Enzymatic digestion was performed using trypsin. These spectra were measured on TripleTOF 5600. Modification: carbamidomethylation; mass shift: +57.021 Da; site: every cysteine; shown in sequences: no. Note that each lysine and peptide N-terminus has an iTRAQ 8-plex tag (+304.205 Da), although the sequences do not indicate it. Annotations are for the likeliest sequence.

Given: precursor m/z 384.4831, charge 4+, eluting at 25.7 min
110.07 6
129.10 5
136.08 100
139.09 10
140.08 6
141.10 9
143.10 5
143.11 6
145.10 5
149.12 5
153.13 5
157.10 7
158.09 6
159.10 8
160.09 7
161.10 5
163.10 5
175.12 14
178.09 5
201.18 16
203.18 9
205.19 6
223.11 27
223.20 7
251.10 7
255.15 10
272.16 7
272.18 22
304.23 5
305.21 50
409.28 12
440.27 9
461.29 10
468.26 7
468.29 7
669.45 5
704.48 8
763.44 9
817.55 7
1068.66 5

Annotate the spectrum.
[(175.12, "y(1)"), (272.18, "y(2)"), (704.48, "y(3)"), (817.55, "y(4)"), (409.28, "y(4)^2+"), (468.29, "b(1)"), (158.09, "y(1)-NH3"), (255.15, "y(2)-NH3"), (136.08, "imm. Y")]

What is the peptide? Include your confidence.
YSYLKPR, probability 0.99

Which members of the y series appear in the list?
y1, y2, y3 and y4.

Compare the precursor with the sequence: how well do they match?
Theory gives m/z 384.4855; the error is then -6.2 ppm.

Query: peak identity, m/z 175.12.
Identity of m/z 175.12: y(1) - the last residue (R), charge 1+.